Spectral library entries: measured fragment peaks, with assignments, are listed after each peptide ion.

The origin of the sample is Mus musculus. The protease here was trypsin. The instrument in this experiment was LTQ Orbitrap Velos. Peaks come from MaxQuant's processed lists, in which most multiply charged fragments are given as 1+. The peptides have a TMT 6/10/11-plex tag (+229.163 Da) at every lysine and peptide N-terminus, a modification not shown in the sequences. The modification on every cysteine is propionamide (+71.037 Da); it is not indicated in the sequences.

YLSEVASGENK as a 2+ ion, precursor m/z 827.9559
110.0714	53	?
140.6891	19	?
143.1184	20	?
145.1223	17	?
173.1494	38	?
176.1606	33	?
186.1534	29	?
188.1602	63	?
229.1704	24	?
229.1839	22	?
230.1706	999	intact tag
313.2464	26	?
316.1446	23	?
330.2688	32	?
365.2390	240	a1
376.2764	152	y1
393.2349	442	b1
463.3106	25	?
473.2868	35	?
478.3231	54	a2
490.3192	139	y2
499.8612	19	?
506.3189	192	b2
517.8512	22	?
537.3059	30	?
572.8451	17	?
593.3514	98	b3
619.3609	38	y3
676.3831	114	y4
686.8368	19	?
694.3958	76	a4
704.3792	25	b4-H2O
710.5282	20	?
722.3934	424	b4
763.4173	194	y5
793.4745	43	?
818.9504	55	prec-H2O(2+)
819.4738	27	?
821.4631	208	b5
834.4562	217	y6
871.5430	19	?
892.4997	120	b6
893.4904	46	?
933.5256	115	y7
979.5412	45	b7
993.4778	20	?
1018.5617	23	?
1036.5599	27	b8
1062.5515	28	?
1063.5863	21	?
1149.5952	118	y9
1165.5973	48	b9
1166.5664	20	?
1262.6635	82	?
1267.2864	18	?
1418.5768	21	?
1425.7574	51	?
1437.2366	21	?
1480.8102	28	?
1496.7695	69	?
1497.7904	132	?
1498.7784	451	?
1555.7650	20	?
1654.9048	431	prec
Match confidence: confident, 99%

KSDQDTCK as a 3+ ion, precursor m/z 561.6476
230.1694	36	intact tag
376.2723	21	y1
459.2735	12	b4(2+)
550.3207	18	y2
651.3652	55	y3
755.9033	13	?
766.3911	13	y4
789.4838	85	b3
894.4528	47	y5
1032.5687	69	b5
1325.6740	10	?
1453.7717	23	?
1507.7841	15	?
1525.8048	337	?
1637.9021	10	?
1664.9114	34	?
1682.9277	999	prec
Match confidence: confident, 99%

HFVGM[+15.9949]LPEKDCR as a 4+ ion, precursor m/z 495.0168
106.5178	13	?
110.0714	31	imm. H
120.0809	191	imm. F
136.0756	14	?
165.5843	13	?
184.1173	24	b1(2+)
201.3621	14	?
205.0643	27	internal GM[+15.9949]
219.1483	18	?
230.1707	40	intact tag
243.6561	24	?
248.1804	32	?
285.1398	13	?
292.6844	15	?
318.7027	23	?
340.6028	16	?
349.1659	154	y2
349.8524	72	y6(3+)
350.1935	31	?
367.2302	230	b1
377.2132	29	?
377.7254	17	?
390.6900	58	?
412.7423	23	?
419.7607	18	?
433.2967	43	?
446.2356	23	?
458.2433	31	?
482.6561	23	?
483.0541	41	?
489.2780	21	?
514.2981	303	b2
561.3602	19	?
563.3021	14	?
585.3715	84	a3
604.6955	13	?
613.3690	61	b3
622.3405	35	y8-CH4SO(2+)
623.7312	14	?
636.1139	14	?
654.3374	61	y8(2+)
658.3971	22	?
670.3880	156	b4
699.3909	93	internal PEKD
732.3895	24	y10(2+)
765.4370	28	?
817.4247	244	b5
818.4440	22	?
978.9958	15	?
1047.5463	587	y6
1160.6320	102	y7
1300.6884	184	y9-CH4SO
1339.6248	18	?
1351.7874	25	?
1364.6880	278	y9
1393.8052	20	?
1401.7539	13	?
1405.8167	18	?
1422.8289	999	?
1501.6296	13	?
1712.0847	16	?
1860.6500	15	?
1913.0505	61	?
1973.9858	20	?
Match confidence: confident, 99%